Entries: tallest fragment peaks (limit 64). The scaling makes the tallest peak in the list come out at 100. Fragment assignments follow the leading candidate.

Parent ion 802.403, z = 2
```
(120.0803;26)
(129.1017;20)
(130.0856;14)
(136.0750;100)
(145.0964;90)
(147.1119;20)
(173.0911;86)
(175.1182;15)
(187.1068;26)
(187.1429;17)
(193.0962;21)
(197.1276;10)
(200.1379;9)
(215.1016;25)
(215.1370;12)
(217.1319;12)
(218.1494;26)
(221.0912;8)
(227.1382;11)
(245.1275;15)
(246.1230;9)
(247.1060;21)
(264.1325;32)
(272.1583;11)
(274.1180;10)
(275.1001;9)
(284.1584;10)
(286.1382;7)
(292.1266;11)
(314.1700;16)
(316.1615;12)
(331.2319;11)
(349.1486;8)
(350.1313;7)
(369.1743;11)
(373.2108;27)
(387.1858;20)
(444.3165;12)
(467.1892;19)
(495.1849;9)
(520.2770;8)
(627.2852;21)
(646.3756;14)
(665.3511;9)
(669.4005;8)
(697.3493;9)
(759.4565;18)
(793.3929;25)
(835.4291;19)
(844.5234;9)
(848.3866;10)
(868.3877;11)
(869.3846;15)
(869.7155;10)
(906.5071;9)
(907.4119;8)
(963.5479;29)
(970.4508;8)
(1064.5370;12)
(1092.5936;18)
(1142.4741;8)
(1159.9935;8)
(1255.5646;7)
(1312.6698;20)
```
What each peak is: y(1) +K 147.1119, y(2) +A 218.1494, y(3) +I 331.2319, y(4) +L 444.3165, y(6) +SD 646.3756, y(7) +L 759.4565, y(9) +GF 963.5479, y(10) +E 1092.5936, y(12) +GY 1312.6698, b(2) +QY 292.1266, b(3) +G 349.1486, y(1)-H2O 129.1017, y(1)-NH3 130.0856, y(2)-H2O 200.1379, b(2)-H2O 274.1180, b(2)-NH3 275.1001, b(4)-NH3 495.1849, b(10)-H2O 1142.4741, b(11)-H2O 1255.5646, a(2) 264.1325, precursor-H2O 2+ 793.3929, internal GYE 350.1313, imm(F) 120.0803, imm(Y) 136.0750
Proposed sequence: QYGYEGFLSDLIAK, 99%
Elemental formula: C75H110N16O23
Monoisotopic mass: 1602.7930 Da
Intensity explained: 40%
Bonds covered: 10 of 13
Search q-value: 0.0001
Protein match: T-complex protein 1 subunit theta (TRIADDRAFT_25783, B3RYD2)
Residues: 171-184
Observed mass: 1602.791 Da

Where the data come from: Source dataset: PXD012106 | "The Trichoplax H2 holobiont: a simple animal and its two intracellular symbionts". The sample originates from Trichoplax sp. H2. Sample details: material: whole animals. The proteins underwent trypsin digestion. Data were collected with HCD fragmentation on Q Exactive.